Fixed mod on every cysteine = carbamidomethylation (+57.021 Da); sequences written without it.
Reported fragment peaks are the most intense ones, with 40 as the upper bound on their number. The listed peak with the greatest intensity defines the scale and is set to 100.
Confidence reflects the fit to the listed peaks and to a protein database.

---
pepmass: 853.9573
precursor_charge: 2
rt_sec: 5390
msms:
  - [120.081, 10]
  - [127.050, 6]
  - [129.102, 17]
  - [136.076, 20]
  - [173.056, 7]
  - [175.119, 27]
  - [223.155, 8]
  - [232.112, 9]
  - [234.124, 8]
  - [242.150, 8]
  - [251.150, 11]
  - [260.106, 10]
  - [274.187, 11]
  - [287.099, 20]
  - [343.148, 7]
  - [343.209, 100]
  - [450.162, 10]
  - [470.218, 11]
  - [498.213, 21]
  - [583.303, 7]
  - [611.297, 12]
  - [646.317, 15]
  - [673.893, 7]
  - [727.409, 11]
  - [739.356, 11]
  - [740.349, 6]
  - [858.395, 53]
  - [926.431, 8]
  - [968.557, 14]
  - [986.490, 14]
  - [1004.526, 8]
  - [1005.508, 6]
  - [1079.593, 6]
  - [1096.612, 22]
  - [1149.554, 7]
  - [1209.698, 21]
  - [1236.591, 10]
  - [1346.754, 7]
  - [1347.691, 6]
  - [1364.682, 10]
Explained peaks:
175.119	y1
343.209	y3
727.409	y7
968.557	y9
1096.612	y10
1209.698	y11
1346.754	y12
498.213	b4
611.297	b5
739.356	b6
1079.593	y10-NH3
470.218	a4
583.303	a5
223.155	internal IH-CO
242.150	internal LQ
251.150	internal IH
Candidates:
1) CSIHLQLQGLVDPAR, probability 0.99
Modified residues: only the fixed ones
Formula: C73H123N23O22S
Share of listed intensity explained: 51%
Backbone bonds with an ion: 7 of 14
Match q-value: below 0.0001
Source protein: Valine--tRNA ligase (Vars1, Q9Z1Q9)

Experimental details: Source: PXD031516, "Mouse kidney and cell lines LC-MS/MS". The sample originates from Mus musculus. Recorded for this sample: genotype: wild type. The digesting enzyme was trypsin. Fragmentation by HCD.